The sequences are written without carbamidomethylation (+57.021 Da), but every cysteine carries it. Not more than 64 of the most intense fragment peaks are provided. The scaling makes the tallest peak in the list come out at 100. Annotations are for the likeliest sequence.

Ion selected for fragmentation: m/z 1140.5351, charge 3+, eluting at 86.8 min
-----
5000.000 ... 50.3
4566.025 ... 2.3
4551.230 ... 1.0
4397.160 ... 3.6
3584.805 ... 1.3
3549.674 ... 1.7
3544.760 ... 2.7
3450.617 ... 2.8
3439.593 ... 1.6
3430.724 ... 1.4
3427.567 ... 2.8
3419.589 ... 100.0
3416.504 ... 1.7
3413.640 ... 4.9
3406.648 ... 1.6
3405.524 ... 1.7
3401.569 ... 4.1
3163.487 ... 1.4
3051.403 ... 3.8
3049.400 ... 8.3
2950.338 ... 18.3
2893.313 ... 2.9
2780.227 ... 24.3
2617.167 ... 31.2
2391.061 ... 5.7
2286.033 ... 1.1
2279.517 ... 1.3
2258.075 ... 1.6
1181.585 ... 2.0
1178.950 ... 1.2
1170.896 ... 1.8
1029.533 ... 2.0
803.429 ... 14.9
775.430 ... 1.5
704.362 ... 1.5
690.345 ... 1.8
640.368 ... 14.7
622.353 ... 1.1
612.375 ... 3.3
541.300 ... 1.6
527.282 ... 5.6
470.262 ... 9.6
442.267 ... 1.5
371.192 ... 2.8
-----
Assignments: 371.19 = b4; 442.27 = a5; 470.26 = b5; 527.28 = b6; 612.38 = a7; 622.35 = b7-H2O; 640.37 = b7; 775.43 = a8; 803.43 = b8; 1029.53 = b10; 2391.06 = y20; 2617.17 = y22; 2780.23 = y23; 2893.31 = y24; 2950.34 = y25; 3049.40 = y26; 3419.59 = prec
Hits: {"ADALVGIYPEPGDCITSHCLTLDLNQFDER": "low, 60%", "other": "low, 40%"}

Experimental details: The specimen is from Adineta vaga. Sample conditions: material: whole animal soluble protein extract. Digestion of the proteins employed trypsin. Acquisition was done on timsTOF Pro.